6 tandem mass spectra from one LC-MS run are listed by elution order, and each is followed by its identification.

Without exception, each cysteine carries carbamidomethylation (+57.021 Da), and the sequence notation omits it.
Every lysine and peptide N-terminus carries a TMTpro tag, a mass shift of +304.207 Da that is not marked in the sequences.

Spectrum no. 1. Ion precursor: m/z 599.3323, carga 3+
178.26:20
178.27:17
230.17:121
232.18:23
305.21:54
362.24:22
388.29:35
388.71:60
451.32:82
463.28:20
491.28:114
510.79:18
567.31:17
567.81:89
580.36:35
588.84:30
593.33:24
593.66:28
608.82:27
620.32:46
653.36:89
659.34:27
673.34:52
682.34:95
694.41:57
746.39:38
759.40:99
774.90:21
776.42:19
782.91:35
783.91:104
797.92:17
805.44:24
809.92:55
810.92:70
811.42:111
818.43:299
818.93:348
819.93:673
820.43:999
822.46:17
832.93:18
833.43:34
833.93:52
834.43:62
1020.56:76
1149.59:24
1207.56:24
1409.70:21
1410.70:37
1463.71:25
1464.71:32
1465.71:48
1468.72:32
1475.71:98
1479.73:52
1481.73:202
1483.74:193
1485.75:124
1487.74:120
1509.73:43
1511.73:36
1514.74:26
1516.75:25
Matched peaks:
m/z 305.21: cleaved tag
m/z 362.24: b1
m/z 388.71: b4 2+
m/z 451.32: y1
m/z 463.28: a2
m/z 491.28: b2
m/z 510.79: y6 2+
m/z 580.36: y2
m/z 588.84: y7 2+
m/z 593.33: parent-H2O 3+
m/z 593.66: parent-NH3 3+
m/z 608.82: b8 2+
m/z 620.32: b3
m/z 653.36: y8 2+
m/z 673.34: b9 2+
m/z 694.41: y3
m/z 759.40: b4-NH3
m/z 776.42: b4
m/z 805.44: y4-NH3
m/z 822.46: y4
m/z 1020.56: y6
Ranking:
  GEERPTQNEK | 0.99

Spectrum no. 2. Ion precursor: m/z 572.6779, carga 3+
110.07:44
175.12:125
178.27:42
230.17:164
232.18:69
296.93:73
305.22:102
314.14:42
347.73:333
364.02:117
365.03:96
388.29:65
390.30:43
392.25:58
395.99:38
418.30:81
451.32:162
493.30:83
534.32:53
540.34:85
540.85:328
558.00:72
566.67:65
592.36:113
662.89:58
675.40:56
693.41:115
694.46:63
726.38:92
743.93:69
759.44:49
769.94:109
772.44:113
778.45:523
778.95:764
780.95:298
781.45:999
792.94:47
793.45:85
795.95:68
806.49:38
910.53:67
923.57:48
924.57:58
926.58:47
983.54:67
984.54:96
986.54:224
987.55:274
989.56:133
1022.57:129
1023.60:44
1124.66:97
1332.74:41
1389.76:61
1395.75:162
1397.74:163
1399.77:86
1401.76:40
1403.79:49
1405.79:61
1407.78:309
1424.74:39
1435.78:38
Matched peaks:
m/z 175.12: y1
m/z 305.22: cleaved tag
m/z 347.73: y3 2+
m/z 392.25: b1
m/z 493.30: b2
m/z 566.67: parent-H2O 3+
m/z 592.36: b3
m/z 662.89: y9 2+
m/z 675.40: b4-H2O
m/z 693.41: b4
m/z 806.49: b5
m/z 910.53: y5
m/z 1022.57: b7
m/z 1124.66: y7
Ranking:
  STVTITDSKR | 0.99

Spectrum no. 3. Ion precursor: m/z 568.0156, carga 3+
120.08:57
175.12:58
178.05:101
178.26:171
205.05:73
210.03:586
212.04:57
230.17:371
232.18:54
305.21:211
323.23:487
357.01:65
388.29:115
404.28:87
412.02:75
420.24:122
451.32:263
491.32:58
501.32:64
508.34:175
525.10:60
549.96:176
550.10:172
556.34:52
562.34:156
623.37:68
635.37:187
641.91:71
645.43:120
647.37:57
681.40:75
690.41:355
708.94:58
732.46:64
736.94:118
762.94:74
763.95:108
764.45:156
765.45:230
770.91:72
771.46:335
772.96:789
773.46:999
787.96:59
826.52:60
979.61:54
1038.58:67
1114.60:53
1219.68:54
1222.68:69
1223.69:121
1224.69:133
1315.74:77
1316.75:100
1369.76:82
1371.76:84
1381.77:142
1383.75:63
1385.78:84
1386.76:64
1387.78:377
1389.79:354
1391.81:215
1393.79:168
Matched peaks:
m/z 305.21: cleaved tag
m/z 420.24: b1
m/z 451.32: y1
m/z 491.32: y2-NH3
m/z 508.34: y2
m/z 562.34: parent-NH3 3+
m/z 623.37: y3
m/z 641.91: y6 2+
m/z 647.37: b3
Ranking:
  DLNKDGK | 0.90

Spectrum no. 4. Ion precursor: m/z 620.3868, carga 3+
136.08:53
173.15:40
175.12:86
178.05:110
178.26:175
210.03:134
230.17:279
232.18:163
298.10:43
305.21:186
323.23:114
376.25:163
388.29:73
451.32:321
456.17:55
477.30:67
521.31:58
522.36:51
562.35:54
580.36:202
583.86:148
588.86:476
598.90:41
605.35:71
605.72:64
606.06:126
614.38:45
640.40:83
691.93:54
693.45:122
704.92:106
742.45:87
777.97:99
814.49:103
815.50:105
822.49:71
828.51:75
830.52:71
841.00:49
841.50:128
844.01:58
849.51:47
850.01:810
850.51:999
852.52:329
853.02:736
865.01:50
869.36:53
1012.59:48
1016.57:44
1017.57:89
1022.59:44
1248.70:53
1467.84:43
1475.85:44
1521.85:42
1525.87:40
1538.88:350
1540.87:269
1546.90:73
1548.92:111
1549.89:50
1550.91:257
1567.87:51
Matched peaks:
m/z 305.21: cleaved tag
m/z 376.25: b1
m/z 451.32: y1
m/z 477.30: b2
m/z 562.35: y2-H2O
m/z 580.36: y2
m/z 583.86: b5 2+
m/z 605.35: b3
m/z 614.38: parent-H2O 3+
m/z 640.40: b6 2+
m/z 691.93: y6 2+
m/z 693.45: y3
m/z 704.92: b7 2+
m/z 742.45: y7 2+
m/z 822.49: y4
Ranking:
  ATQKEIEK | 0.99

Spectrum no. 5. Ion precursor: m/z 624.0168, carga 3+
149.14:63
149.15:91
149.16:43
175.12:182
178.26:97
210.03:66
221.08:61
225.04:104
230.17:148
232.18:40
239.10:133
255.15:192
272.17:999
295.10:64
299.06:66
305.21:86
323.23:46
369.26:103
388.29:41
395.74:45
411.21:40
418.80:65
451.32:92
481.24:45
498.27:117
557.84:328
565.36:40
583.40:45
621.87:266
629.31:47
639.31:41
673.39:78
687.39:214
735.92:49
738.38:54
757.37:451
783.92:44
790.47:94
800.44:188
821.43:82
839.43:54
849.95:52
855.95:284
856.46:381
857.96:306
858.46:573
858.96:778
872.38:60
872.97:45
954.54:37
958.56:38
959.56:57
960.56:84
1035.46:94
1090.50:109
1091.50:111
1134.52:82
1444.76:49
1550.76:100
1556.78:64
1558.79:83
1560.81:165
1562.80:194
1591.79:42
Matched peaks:
m/z 305.21: cleaved tag
m/z 395.74: y5 2+
m/z 451.32: y1
m/z 565.36: y2
m/z 639.31: b3
m/z 738.38: b4
m/z 790.47: y5
m/z 839.43: b5
Ranking:
  CSSVTLQPGANK | 0.90

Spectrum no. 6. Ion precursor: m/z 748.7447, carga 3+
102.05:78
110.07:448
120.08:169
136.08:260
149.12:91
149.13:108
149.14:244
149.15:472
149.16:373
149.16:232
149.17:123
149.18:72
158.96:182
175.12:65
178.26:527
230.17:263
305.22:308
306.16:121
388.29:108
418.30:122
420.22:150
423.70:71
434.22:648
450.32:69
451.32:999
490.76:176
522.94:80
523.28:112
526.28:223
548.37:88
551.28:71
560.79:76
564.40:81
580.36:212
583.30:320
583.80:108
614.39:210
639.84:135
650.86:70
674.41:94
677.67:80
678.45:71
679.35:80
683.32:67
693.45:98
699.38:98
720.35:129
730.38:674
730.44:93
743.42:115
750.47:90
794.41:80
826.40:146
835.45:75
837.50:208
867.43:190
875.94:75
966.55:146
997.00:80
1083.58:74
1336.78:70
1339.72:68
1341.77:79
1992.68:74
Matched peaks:
m/z 102.05: immonium E
m/z 110.07: immonium H
m/z 120.08: immonium F
m/z 136.08: immonium Y
m/z 305.22: cleaved tag
m/z 434.22: b4 2+
m/z 451.32: y1
m/z 490.76: b5 2+
m/z 526.28: b6 2+
m/z 580.36: y2
m/z 583.30: b7 2+
m/z 639.84: b8 2+
m/z 693.45: y3
m/z 730.38: b3
m/z 837.50: y5
m/z 867.43: b4
m/z 966.55: y6
Ranking:
  FYDHLANLEGSLEK | 0.98

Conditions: The sample analysed here came from Mus musculus. The protease here was trypsin. Recorded with HCD fragmentation (instrument: Orbitrap Fusion Lumos).